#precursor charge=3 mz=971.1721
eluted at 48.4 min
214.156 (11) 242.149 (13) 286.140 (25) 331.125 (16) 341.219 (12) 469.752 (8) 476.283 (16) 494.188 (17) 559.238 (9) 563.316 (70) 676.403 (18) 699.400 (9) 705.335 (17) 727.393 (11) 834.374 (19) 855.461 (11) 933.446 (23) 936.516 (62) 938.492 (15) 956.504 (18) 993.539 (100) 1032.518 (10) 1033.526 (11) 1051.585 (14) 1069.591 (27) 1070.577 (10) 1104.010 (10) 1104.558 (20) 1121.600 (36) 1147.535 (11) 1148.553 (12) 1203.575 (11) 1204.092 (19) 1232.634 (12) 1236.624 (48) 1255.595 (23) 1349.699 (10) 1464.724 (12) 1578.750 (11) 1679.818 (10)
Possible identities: {"EAGIKDIQTLYTNDLDQGPYISSTLR": "90%"}
Mods: none
Formula: C127H203N33O45
Mass error: +11.5 ppm
Intensity explained: 73%
Bond coverage: 15 of 25
Residues the ladder does not order: E1-I7, P19-Y20, S23-R26
Fragment matches:
int. IQ-CO: 214.156
int. IQ: 242.149
int. TND: 331.125
b9-H2O++: 469.752
y4: 476.283
int. YTND: 494.188
y5: 563.316
y6: 676.403
a7: 699.400
b7: 727.393
b8: 855.461
y8: 936.516
b9-H2O: 938.492
b9: 956.504
y9: 993.539
b10-H2O: 1051.585
b10: 1069.591
y10-NH3: 1104.558
y10: 1121.600
b11: 1232.634
y11: 1236.624
y12: 1349.699
y13: 1464.724
y14: 1578.750
y15: 1679.818

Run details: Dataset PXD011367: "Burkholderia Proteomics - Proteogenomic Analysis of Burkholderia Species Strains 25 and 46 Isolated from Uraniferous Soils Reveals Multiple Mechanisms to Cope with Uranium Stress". Sample origin: Burkholderia sp. H5.7(2011). The proteins underwent trypsin digestion. Data were collected on Q Exactive.